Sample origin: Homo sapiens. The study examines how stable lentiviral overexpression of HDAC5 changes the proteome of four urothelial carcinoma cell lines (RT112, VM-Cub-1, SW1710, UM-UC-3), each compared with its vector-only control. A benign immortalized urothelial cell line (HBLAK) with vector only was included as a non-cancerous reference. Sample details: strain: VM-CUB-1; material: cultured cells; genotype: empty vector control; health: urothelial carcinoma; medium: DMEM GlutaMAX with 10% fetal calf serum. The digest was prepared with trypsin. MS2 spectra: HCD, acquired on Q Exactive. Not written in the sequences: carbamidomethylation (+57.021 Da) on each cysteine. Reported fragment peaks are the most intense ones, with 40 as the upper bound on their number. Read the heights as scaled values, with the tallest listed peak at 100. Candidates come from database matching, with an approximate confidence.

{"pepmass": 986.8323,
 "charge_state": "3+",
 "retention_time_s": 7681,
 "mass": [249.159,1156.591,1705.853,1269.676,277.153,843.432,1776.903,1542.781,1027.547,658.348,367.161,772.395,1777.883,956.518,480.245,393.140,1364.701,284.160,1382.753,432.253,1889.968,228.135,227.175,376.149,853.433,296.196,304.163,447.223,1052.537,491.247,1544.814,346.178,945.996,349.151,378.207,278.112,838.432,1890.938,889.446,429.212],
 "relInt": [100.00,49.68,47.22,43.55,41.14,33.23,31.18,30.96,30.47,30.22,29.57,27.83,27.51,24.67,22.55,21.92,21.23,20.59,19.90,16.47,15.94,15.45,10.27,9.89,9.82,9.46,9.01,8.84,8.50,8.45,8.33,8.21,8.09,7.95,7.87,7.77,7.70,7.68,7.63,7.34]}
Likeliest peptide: YLTSLNYDVLAYCIIEALANPEKER
Certainty: very strong
Formula: C133H208N32O42S
Precursor error: -3.2 ppm
Explained intensity: 76%
Source protein: THO complex subunit 2 (THOC2, Q8NI27)
Position in protein: 603-627
Order taken from the database: Y1-L2, S4-Y7, D8-V9, P21-E22, E24-R25
Interpreted peaks:
249.159: a2
1156.591: y10
1705.853: y14
1269.676: y11
277.153: b2
843.432: y7
1776.903: y15
1542.781: y13
1027.547: y9
658.348: y5
772.395: y6
956.518: y8
393.140: internal NYD
1382.753: y12
432.253: y3
1889.968: y16
228.135: internal LN
227.175: internal II
853.433: y14++
304.163: y2
447.223: b4-H2O
1052.537: y18++
491.247: internal YDVL
378.207: b3
278.112: internal NY